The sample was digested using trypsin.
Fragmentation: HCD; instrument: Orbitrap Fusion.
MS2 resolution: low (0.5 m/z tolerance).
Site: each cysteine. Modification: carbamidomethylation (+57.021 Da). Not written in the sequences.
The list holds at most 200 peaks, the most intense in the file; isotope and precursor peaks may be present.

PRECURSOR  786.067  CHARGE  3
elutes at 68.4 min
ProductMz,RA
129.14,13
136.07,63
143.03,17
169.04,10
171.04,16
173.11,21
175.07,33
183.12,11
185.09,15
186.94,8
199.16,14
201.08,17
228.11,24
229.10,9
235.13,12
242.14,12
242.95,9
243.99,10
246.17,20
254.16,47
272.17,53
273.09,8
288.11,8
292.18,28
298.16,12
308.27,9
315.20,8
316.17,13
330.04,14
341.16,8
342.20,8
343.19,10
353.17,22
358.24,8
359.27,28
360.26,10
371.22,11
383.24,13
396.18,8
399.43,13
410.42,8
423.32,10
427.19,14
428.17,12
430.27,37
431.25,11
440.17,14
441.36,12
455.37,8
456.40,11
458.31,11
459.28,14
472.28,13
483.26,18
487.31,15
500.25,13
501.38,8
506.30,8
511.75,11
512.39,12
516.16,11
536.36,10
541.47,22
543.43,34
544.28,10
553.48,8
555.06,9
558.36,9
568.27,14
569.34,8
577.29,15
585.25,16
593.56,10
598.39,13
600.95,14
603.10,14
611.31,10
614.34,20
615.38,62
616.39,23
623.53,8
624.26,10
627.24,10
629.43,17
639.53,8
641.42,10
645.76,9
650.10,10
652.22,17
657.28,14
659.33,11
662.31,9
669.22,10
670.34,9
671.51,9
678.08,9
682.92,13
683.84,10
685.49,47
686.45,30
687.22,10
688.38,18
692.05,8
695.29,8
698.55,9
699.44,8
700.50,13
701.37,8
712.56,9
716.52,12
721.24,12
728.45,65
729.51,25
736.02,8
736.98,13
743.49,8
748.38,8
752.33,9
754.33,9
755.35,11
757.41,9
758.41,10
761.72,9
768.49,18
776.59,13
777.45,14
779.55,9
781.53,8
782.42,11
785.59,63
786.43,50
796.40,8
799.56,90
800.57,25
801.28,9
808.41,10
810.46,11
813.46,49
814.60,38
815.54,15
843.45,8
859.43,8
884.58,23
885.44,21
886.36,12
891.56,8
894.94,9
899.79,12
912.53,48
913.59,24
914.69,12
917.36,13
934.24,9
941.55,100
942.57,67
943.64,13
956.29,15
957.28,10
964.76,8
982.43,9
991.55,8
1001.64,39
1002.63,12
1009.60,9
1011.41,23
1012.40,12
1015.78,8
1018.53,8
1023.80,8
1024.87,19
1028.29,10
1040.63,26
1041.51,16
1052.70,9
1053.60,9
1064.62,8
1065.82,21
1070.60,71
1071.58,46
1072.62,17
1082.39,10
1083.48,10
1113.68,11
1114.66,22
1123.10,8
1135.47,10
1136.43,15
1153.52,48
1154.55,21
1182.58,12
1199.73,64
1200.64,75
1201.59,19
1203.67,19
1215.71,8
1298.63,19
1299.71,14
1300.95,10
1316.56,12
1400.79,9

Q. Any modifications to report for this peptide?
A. No modification to report.

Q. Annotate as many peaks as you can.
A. 175.07 -> y1 +R | 246.17 -> y2 +A | 359.27 -> y3 +L | 487.31 -> y4 +Q | 615.38 -> y5 +Q | 728.45 -> y6 +I | 799.56 -> y7 +A | 912.53 -> y8 +L | 1040.63 -> y9 +Q | 1203.67 -> y10 +Y | 185.09 -> b2 +LA | 427.19 -> b4 +QN | 1011.41 -> b9 | 1082.39 -> b10 +A | 1153.52 -> b11 +A | 577.29 -> b11(2+) | 1316.56 -> b12 +Y | 779.55 -> b14(2+) +QL | 228.11 -> y2-H2O | 781.53 -> y7-H2O | 1064.62 -> b10-H2O | 136.07 -> immonium Y | 616.39 -> y5 13C | 729.51 -> y6 13C | 800.57 -> y7 13C | 913.59 -> y8 13C | 1012.40 -> b9 13C | 1041.51 -> y9 13C | 1154.55 -> b11 13C

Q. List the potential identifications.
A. LAQNPQDDEAAYQLAIQQLAR
Estimated confidence: very strong

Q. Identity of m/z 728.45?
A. m/z 728.45 represents y6, namely the last 6 residues (IQQLAR), charge 1+.